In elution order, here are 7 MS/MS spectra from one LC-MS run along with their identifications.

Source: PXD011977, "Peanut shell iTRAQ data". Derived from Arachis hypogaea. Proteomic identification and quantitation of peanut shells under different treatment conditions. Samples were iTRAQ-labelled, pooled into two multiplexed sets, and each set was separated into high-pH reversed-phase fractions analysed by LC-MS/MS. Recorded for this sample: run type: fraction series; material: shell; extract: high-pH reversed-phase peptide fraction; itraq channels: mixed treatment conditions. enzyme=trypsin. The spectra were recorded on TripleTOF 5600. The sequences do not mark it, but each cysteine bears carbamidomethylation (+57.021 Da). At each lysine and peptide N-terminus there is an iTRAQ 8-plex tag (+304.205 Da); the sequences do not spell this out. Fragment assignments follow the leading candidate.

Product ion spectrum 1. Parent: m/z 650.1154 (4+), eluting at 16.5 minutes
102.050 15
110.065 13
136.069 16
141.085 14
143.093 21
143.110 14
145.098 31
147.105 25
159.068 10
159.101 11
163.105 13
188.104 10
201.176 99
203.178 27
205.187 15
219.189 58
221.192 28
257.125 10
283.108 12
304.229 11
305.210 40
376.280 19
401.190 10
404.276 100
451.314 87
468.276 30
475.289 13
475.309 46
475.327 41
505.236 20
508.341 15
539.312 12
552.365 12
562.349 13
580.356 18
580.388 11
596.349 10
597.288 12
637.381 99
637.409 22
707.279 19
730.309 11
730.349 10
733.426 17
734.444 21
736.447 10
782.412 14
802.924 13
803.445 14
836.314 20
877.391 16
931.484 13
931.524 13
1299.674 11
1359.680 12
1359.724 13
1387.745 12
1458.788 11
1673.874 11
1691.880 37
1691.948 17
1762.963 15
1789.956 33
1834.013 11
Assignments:
305.210  intact tag
376.280  a1
404.276  b1
451.314  y1
475.327  b2
562.349  y2-H2O
580.356  y2
637.381  y3
736.447  y4
802.924  b12²⁺
931.484  b15²⁺
1458.788  b11-NH3
1673.874  b13-H2O
1691.880  b13
ID: VAPTSTSELREESVAVGEK (90%)
Calculated mass: 2596.4169 Da | Intensity explained: 35% | Backbone bonds with an ion: 8 of 18 | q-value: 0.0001 | Neutral mass: 2596.432 Da

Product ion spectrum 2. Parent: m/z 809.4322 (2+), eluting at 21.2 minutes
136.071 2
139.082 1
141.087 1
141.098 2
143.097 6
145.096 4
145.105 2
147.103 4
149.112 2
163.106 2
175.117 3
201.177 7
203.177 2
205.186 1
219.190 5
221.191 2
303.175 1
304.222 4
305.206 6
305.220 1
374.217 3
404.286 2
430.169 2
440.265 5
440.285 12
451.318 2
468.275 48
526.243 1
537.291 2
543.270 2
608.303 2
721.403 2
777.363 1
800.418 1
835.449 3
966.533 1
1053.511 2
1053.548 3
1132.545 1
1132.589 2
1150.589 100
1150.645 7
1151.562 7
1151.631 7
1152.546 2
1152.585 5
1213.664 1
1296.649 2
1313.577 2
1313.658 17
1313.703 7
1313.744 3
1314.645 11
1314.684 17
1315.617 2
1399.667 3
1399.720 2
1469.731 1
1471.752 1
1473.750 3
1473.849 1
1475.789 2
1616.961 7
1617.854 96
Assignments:
175.117  y1
303.175  y3
374.217  y4
440.285  a1
468.275  b1
721.403  y7
800.418  p-H2O²⁺
835.449  y8
1053.511  y10
1132.545  y11-H2O
1150.589  y11
ID: YPSMNLAYAAGR (99%)
Calculated mass: 1616.8288 Da | Intensity explained: 38% | Backbone bonds with an ion: 7 of 11 | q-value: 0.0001 | Neutral mass: 1616.850 Da

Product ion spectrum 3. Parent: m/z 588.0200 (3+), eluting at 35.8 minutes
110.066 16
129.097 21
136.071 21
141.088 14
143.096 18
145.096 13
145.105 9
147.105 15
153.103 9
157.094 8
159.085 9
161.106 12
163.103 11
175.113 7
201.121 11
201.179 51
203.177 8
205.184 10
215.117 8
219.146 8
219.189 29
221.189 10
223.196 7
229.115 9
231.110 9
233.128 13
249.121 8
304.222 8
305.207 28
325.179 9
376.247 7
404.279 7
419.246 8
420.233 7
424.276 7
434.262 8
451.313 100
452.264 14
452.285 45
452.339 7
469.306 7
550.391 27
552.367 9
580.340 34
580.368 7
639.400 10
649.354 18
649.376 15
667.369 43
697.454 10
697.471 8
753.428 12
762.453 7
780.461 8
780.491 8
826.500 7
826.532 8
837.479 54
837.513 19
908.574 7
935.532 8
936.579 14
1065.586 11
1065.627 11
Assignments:
451.313  y1
452.285  b1
550.391  y2
580.340  b2
649.354  b3-H2O
667.369  b3
697.454  y3
762.453  b4-H2O
780.461  b4
826.500  y4
837.479  b5
1065.586  b7
ID: FQSLGVEFVK (99%)
Calculated mass: 1761.0286 Da | Intensity explained: 37% | Backbone bonds with an ion: 9 of 9 | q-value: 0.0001 | Neutral mass: 1761.038 Da

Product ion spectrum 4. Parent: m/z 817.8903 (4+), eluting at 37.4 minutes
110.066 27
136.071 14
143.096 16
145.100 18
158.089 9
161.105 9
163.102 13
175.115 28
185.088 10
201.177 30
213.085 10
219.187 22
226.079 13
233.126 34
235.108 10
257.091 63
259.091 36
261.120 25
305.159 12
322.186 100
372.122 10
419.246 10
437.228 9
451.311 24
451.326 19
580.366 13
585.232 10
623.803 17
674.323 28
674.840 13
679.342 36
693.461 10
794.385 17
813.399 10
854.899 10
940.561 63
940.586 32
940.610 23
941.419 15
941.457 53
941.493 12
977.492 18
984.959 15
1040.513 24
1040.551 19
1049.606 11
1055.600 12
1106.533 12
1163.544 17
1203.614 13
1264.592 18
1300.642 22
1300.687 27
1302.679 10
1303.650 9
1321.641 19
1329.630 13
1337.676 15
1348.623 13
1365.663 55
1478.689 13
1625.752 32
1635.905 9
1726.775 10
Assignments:
305.159  y2-NH3
322.186  y2
623.803  b8-H2O²⁺
674.323  b9-H2O²⁺
679.342  y5
794.385  y6
813.399  y13-H2O²⁺
854.899  b12-H2O²⁺
941.419  y7
977.492  b5
984.959  b14²⁺
1040.513  y8
1106.533  b6
1163.544  b7
1264.592  b8
1300.642  y10
1348.623  b9-NH3
1365.663  b9
1478.689  b10-H2O
1625.752  b11
1726.775  b12
ID: EREEEEGTTMETQNPYVFDIEDFR (99%)
Calculated mass: 3267.4821 Da | Intensity explained: 37% | Backbone bonds with an ion: 13 of 23 | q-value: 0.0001 | Source protein: Cupin type-1 domain-containing protein (Ahy_A06g026466, A0A445CKJ3) | Taxon: Arachis hypogaea | Neutral mass: 3267.532 Da

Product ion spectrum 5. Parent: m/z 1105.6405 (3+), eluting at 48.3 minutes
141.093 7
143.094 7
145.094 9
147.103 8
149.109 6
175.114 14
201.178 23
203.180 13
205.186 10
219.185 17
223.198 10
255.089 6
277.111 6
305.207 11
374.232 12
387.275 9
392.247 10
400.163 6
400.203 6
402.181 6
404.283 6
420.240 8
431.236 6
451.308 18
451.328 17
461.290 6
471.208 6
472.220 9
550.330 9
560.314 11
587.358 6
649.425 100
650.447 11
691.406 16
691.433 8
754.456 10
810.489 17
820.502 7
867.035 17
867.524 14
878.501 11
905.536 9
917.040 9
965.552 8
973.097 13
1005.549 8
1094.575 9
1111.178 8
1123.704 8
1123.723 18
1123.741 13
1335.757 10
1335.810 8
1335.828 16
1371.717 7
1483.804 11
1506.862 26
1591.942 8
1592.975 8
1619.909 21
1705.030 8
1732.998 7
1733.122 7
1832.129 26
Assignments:
392.247  b1
431.236  y6-NH3²⁺
451.328  y1
550.330  a2
560.314  b2-H2O
649.425  y3
691.406  b3
810.489  b9²⁺
867.035  b10²⁺
878.501  y6
973.097  b12²⁺
1094.575  y8
1123.704  b4
1335.810  b6
1506.862  b8
1591.942  a9
1619.909  b9
1705.030  a10
1732.998  b10
1832.129  b11
ID: SWLKPDGNILVLFEESGGDPTK (99%)
Calculated mass: 3313.8326 Da | Intensity explained: 45% | Backbone bonds with an ion: 13 of 21 | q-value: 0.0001 | Neutral mass: 3313.900 Da

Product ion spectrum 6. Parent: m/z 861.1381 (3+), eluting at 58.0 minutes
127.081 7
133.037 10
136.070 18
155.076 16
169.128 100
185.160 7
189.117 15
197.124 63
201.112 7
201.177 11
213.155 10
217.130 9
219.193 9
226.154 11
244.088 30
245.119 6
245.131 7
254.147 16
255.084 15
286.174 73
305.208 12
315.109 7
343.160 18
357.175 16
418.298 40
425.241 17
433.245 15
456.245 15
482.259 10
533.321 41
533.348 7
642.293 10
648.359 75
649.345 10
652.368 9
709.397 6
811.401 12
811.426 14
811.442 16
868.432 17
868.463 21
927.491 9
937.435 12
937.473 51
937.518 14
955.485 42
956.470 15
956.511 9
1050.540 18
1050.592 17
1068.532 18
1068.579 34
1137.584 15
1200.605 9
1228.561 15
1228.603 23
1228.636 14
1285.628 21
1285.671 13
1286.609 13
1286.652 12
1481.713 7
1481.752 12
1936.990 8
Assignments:
286.174  y3
343.160  DQV internal
357.175  LDQ internal
418.298  b1
425.241  PVLD internal
433.245  y4
456.245  VLDQ internal
533.321  b2
648.359  b3
652.368  PVLDQV internal
811.426  b4
868.432  b5
937.473  b6-H2O
955.485  b6
1050.540  b7-H2O
1068.532  b7
1228.561  b8
1285.628  b9
1481.713  b11
1936.990  b15
ID: IDDYGSLCGPVLDQVIVFPVA (99%)
Calculated mass: 2580.3452 Da | Intensity explained: 43% | Backbone bonds with an ion: 13 of 20 | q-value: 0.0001 | Neutral mass: 2580.392 Da

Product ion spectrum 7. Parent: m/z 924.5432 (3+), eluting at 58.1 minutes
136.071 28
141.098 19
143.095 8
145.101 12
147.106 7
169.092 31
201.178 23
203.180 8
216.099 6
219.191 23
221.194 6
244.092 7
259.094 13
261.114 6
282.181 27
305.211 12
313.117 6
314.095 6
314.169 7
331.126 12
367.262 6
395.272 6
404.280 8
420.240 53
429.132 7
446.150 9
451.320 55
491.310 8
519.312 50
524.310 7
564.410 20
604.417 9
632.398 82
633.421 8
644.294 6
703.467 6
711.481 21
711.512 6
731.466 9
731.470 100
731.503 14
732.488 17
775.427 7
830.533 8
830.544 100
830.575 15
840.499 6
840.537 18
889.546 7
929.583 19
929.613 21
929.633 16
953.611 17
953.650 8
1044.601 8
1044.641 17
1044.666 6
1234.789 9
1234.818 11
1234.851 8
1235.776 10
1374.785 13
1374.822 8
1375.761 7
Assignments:
282.181  PAL internal
313.117  DSQ-H2O internal
331.126  DSQ internal
420.240  b1
451.320  y1
491.310  a2
519.312  b2
524.310  PALLE internal
564.410  y2
632.398  b3
703.467  a4
711.481  y3
731.466  b4
830.533  b5
840.499  y4
929.583  b6
953.611  y5
1044.641  b7
1234.789  y8
ID: DVLVVVDSQDYPALLEFLK (99%)
Calculated mass: 2770.5618 Da | Intensity explained: 39% | Backbone bonds with an ion: 13 of 18 | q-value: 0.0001 | Neutral mass: 2770.608 Da